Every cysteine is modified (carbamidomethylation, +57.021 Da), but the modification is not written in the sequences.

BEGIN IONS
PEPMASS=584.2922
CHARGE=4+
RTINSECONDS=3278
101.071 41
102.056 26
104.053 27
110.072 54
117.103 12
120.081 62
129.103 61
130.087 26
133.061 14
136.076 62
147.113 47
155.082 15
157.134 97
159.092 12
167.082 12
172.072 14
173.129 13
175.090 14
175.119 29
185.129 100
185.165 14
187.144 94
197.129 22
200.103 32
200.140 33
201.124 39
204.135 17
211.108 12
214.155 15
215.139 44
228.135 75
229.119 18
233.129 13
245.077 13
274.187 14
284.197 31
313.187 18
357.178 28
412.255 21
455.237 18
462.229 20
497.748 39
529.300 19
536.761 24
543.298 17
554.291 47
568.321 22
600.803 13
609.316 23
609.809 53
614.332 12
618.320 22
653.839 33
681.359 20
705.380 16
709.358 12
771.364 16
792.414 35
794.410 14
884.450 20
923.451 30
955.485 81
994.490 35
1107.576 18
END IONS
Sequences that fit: {"ALVQMADGNQAQLAMSHLNGHK": "99%"}
Elemental formula: C97H160N32O31S2; Intensity explained: 58%; Bonds covered: 15 of 21; Protein match: Polypyrimidine tract-binding protein 1 (PTBP1, P26599); Residues: 403-424; Protein's organism: Homo sapiens; Precursor neutral mass: 2333.140 Da; Order taken from the database: A1-L2, D7-Q10, N19-H21
Labelled peaks: 147.11 [y1] | 455.24 [y4] | 568.32 [y5] | 705.38 [y6] | 792.41 [y7] | 923.45 [y8] | 462.23 [y8++] | 994.49 [y9] | 497.75 [y9++] | 1107.58 [y10] | 554.29 [y10++] | 618.32 [y11++] | 653.84 [y12++] | 185.13 [b2] | 284.20 [b3] | 412.26 [b4] | 543.30 [b5] | 614.33 [b6] | 129.10 [y1-H2O] | 130.09 [y1-NH3] | 609.32 [y11-H2O++] | 609.81 [y11-NH3++] | 709.36 [y13-NH3++] | 157.13 [a2] | 172.07 [int. GN] | 200.10 [int. QA] | 200.14 [int. VQ-CO] | 228.14 [int. VQ] | 313.19 [int. AQL] | 101.07 [Q immonium] | 104.05 [M immonium] | 110.07 [H immonium]

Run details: Source species: Homo sapiens. Sample details: material: bladder tissue; method: LC-MS/MS, Q Exactive HF. Peptides were fragmented with HCD.